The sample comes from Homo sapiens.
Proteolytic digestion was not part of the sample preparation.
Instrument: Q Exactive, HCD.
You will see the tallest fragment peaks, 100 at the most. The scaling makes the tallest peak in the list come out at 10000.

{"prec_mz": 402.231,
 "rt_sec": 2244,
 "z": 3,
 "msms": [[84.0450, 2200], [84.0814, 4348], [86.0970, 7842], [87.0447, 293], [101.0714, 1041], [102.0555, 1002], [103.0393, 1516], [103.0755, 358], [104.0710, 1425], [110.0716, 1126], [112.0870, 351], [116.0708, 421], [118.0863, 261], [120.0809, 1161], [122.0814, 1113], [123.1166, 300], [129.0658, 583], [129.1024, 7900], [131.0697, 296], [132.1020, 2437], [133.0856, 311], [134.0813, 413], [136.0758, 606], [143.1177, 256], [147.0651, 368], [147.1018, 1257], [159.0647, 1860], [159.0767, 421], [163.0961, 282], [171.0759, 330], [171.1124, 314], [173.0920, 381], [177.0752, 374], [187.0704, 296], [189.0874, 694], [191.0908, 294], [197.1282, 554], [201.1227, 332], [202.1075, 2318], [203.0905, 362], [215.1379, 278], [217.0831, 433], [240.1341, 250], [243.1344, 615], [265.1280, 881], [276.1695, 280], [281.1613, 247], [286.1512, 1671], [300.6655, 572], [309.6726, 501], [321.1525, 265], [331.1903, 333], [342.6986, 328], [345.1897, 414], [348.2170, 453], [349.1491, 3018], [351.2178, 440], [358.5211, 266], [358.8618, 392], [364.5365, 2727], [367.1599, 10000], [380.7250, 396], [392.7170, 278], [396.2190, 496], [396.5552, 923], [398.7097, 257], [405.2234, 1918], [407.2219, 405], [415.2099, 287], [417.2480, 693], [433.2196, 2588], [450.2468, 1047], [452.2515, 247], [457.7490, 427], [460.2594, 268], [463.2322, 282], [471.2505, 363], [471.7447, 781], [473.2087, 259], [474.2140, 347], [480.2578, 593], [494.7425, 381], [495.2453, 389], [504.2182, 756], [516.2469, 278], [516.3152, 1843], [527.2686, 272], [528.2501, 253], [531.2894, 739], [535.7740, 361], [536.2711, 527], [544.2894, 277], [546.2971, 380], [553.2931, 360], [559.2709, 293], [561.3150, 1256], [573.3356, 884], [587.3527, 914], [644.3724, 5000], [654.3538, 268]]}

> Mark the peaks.
132.1020 y1 +I | 417.2480 y3 +RE | 516.3152 y4 +V | 587.3527 y5 +A | 644.3724 y6 +G | 286.1512 b2 +RE | 433.2196 b3 +F | 561.3150 b4 +K | 281.1613 b4++ | 309.6726 b5++ +G | 345.1897 b6++ +A | 243.1344 y2-H2O | 415.2099 b3-H2O | 544.2894 b4-NH3 | 300.6655 b5-H2O++ | 405.2234 a3 | 396.5552 prec-NH3+++ | 84.0450 imm. E-H2O | 84.0814 imm. K-NH3 | 86.0970 imm. L/I | 102.0555 imm. E | 112.0870 imm. R-NH3 | 120.0809 imm. F

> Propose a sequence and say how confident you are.
REFKGAVREI (confident, 99%)

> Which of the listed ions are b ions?
b2, b3, b4, b5 and b6.

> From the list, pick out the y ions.
y1, y3, y4, y5 and y6.

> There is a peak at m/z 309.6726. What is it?
m/z 309.6726 is assigned as b5++, that is, the first 5 residues (REFKG), charge 2+.